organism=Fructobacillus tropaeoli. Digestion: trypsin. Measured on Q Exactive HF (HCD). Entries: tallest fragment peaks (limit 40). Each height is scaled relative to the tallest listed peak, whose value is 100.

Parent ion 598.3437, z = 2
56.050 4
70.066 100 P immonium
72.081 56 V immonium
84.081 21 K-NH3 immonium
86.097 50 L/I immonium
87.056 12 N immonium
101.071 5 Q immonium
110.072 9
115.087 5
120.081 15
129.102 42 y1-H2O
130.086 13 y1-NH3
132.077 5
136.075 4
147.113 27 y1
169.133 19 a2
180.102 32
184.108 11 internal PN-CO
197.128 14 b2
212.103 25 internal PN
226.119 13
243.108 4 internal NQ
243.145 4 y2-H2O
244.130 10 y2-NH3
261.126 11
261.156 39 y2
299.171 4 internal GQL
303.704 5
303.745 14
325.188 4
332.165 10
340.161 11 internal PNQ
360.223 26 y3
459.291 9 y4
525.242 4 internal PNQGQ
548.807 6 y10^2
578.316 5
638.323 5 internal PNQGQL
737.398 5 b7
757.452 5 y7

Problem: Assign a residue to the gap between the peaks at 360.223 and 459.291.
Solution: Gap: 99.068 | Match: valine (V) | Residue mass: 99.068

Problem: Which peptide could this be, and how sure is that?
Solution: VPNQGQLVVNK, firm